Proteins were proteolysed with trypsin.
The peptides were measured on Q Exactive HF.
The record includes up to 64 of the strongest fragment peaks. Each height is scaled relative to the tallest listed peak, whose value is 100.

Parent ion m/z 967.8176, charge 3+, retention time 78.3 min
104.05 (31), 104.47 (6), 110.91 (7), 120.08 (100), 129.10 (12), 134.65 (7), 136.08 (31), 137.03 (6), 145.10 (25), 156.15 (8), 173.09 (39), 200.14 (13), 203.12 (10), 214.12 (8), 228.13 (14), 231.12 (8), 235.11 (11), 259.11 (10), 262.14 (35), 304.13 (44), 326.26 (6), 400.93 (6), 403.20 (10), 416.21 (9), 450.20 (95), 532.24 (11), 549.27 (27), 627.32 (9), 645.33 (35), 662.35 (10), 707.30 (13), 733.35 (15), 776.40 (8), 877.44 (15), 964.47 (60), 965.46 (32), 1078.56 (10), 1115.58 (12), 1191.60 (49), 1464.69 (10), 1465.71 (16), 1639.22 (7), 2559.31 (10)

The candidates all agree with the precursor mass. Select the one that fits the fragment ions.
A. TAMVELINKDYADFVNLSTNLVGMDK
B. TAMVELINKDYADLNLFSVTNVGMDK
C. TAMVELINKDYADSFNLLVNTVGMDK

Which one? A, TAMVELINKDYADFVNLSTNLVGMDK. b and y ions matched: 15 for A, 10 for B and 10 for C.

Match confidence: 99%
Peak assignments: Imm-M = 104.05, Imm-F = 120.08, y1-H2O+ = 129.10, Imm-Y = 136.08, a2+ = 145.10, b2+ = 173.09, IN-CO internal = 200.14, MV-CO internal = 203.12, VN internal = 214.12, IN internal = 228.13, MV internal = 231.12, YA internal = 235.11, y2+ = 262.14, b3+ = 304.13, b4+ = 403.20, NLST internal = 416.21, y4+ = 450.20, b5+ = 532.24, y5+ = 549.27, b6-H2O+ = 627.32, b6+ = 645.33, y6+ = 662.35, y7+ = 776.40, y8+ = 877.44, y9+ = 964.47, b10+ = 1115.58, y11+ = 1191.60, b13+ = 1464.69, b13+ isotope = 1465.71